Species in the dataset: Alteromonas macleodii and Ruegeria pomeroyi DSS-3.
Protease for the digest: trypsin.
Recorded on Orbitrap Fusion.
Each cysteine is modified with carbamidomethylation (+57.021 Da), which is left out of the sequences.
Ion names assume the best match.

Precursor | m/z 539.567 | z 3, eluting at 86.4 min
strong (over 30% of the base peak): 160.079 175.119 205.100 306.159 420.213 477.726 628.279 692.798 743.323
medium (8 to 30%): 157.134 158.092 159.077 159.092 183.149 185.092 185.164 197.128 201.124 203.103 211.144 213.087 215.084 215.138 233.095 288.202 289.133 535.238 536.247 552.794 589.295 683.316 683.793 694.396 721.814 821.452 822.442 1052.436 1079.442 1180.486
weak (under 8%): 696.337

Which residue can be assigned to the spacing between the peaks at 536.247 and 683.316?
Subtraction gives 147.069, which matches the residue mass of phenylalanine (F) (147.068).

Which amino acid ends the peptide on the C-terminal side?
Residue: arginine (R).

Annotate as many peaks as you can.
743.323 (y11^2); 306.159 (y2); 477.726 (y7^2); 175.119 (y1); 692.798 (y10^2); 628.279 (y9^2); 420.213 (y6^2); 205.100 (a2); 159.092 (imm. W); 535.238 (y8^2); 233.095 (b2); 683.793 (y10-H2O^2); 215.084 (b2-H2O); 158.092 (y1-NH3); 683.316 (y5); 536.247 (y4); 1052.436 (y8-NH3); 289.133 (y2-NH3)

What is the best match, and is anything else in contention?
MTEWDDRFTEMR (0.99)

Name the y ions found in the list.
y1, y2, y4, y5, y6, y7, y8, y9, y10 and y11.